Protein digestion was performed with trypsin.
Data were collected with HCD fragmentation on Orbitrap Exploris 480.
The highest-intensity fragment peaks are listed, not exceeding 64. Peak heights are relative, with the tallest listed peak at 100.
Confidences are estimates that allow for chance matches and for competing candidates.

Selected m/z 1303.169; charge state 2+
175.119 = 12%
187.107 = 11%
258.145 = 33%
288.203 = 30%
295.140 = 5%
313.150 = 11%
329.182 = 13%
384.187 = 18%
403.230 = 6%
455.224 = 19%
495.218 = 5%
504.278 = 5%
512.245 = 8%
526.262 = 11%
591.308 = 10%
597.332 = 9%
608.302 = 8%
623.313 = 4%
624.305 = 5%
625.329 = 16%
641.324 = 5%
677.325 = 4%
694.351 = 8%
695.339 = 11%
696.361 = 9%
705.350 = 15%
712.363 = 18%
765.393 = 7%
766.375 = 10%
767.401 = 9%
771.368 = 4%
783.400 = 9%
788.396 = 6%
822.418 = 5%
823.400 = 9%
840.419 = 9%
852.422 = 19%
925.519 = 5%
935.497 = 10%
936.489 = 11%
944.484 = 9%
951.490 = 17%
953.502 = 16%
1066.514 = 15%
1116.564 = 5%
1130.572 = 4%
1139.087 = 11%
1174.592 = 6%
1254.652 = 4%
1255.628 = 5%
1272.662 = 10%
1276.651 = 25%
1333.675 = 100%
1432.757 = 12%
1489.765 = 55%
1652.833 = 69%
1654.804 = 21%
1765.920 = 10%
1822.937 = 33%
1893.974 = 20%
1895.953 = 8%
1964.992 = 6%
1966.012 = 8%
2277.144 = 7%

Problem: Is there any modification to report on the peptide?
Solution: No, there is none to report.

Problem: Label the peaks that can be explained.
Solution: 175.12: y(1) +R | 288.20: y(2) +L | 403.23: y(3) +D | 504.28: y(4) +T | 591.31: y(5) +S | 705.35: y(6) +N | 852.42: y(7) +F | 951.49: y(8) +V | 1066.51: y(9) +D | 1276.65: y(11) +PI | 1333.68: y(12) +G | 1432.76: y(13) +V | 1489.77: y(14) +G | 1652.83: y(15) +Y | 1765.92: y(16) +I | 1822.94: y(17) +G | 1893.97: y(18) +A | 1964.99: y(19) +A | 2277.14: y(22) +PTN | 1139.09: y(22)++ | 1174.59: y(23)++ +A | 187.11: b(2) +SV | 258.15: b(3) +A | 329.18: b(4) +A | 641.32: b(7) +PTN | 712.36: b(8) +A | 783.40: b(9) +A | 840.42: b(10) +G | 953.50: b(11) +I | 1116.56: b(12) +Y | 1272.66: b(14) +GV | 1130.57: y(22)-NH3++ | 623.31: b(7)-H2O | 624.31: b(7)-NH3 | 694.35: b(8)-H2O | 695.34: b(8)-NH3 | 765.39: b(9)-H2O | 766.38: b(9)-NH3 | 822.42: b(10)-H2O | 823.40: b(10)-NH3 | 935.50: b(11)-H2O | 936.49: b(11)-NH3 | 1254.65: b(14)-H2O | 1255.63: b(14)-NH3 | 295.14: internal-PTN-H2O | 313.15: internal-PTN | 384.19: internal-APTN | 455.22: internal-PTNAA | 512.25: internal-PTNAAG

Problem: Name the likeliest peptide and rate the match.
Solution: SVAAPTNAAGIYGVGPIDVFNSTDLR (near certain, 99%)

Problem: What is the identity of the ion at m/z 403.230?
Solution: m/z 403.230 is assigned as y(3), that is, the last 3 residues (DLR), charge 1+.

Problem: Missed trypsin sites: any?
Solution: No missed sites.

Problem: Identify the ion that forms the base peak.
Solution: Ion: y(12). m/z: 1333.675. Corresponds to the last 12 residues (GPIDVFNSTDLR), charge 1+.